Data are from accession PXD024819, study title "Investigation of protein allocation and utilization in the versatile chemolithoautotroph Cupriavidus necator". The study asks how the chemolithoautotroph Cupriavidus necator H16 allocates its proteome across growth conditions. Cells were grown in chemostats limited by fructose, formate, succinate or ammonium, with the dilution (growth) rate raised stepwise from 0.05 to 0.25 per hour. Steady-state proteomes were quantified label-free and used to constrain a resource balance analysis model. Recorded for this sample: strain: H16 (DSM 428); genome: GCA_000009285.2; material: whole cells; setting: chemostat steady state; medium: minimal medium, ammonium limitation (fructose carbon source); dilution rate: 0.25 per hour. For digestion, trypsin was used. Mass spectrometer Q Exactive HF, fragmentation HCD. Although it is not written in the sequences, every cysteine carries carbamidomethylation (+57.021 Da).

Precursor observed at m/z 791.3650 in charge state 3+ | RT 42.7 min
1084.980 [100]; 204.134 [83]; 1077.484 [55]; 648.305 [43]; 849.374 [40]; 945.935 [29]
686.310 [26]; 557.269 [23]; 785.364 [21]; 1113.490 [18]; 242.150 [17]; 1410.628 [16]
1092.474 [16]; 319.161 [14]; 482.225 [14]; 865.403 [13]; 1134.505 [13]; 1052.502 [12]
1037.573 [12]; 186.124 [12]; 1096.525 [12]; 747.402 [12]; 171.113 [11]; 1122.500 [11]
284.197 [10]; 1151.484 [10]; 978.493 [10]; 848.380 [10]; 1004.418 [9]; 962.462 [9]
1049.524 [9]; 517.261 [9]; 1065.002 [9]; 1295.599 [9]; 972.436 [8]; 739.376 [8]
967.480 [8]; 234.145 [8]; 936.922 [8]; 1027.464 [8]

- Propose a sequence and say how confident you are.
  - REGVDEYIDGWGDRIEYDGK (99%)

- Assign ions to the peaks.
  y2-H2O: 186.124
y2: 204.134
y3: 319.161
y4: 482.225
b5: 557.269
y11²⁺: 648.305
b6: 686.310
prec-H2O³⁺: 785.364
b7: 849.374
b16-H2O²⁺: 936.922
b16²⁺: 945.935
b8: 962.462
b17²⁺: 1027.464
y9: 1052.502
b9: 1077.484
b18²⁺: 1084.980
b19²⁺: 1113.490
b10: 1134.505
y11: 1295.599
y12: 1410.628
Probably co-isolated: VALM[Oxidation]ASSEGGMDIEEVAAHSPEK, charge 3, m/z 792.04; its peaks: b2 171.113, b3 284.197, y7 739.376, y9 967.480, y10 1096.525